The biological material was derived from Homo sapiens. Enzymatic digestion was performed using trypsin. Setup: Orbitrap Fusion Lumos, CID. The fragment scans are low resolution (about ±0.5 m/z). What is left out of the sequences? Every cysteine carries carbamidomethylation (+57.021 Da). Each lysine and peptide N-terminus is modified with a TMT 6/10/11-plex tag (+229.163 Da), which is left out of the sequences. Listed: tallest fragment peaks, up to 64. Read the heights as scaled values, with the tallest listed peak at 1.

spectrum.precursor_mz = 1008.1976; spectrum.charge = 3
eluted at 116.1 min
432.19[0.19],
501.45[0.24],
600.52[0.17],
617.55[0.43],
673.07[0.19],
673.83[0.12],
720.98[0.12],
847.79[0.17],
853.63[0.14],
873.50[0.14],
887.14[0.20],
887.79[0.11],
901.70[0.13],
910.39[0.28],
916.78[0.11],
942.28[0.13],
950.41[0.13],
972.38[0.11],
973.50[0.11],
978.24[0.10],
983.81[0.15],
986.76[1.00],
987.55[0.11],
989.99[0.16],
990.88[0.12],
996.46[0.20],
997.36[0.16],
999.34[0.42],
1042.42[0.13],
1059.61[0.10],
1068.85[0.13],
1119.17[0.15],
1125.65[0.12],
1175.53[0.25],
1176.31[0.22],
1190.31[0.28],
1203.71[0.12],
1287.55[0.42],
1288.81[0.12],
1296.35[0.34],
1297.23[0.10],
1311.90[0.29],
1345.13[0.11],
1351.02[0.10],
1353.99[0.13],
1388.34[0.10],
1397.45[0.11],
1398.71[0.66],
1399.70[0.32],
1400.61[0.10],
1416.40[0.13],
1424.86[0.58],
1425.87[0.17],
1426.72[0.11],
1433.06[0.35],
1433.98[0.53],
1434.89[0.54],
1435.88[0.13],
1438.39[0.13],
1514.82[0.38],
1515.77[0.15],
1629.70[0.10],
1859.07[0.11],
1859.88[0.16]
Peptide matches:
1) SDQLLSSNENFTNKVNENELLR, 0.99
PTMs: only the fixed ones; Elemental formula: C123[13C]8H214N34[15N]2O45; Calculated mass: 3021.5773 Da; Species: Homo sapiens; Measured neutral mass: 3021.571 Da; Stretches of unproven order: Q3-L4, S7-E9, F11-V15, N18-E19
Matched peaks: 432.19 b_2, 673.07 b_4, 853.63 y_12++, 873.50 b_6, 887.14 y_7, 910.39 y_13++, 942.28 b_7-H2O, 1059.61 b_15-H2O++, 1068.85 b_15++, 1119.17 y_17++, 1125.65 b_16++, 1175.53 y_18++ or a_9, 1190.31 b_17++, 1296.35 y_20++, 1311.90 b_19++, 1353.99 y_21++, 1424.86 b_21++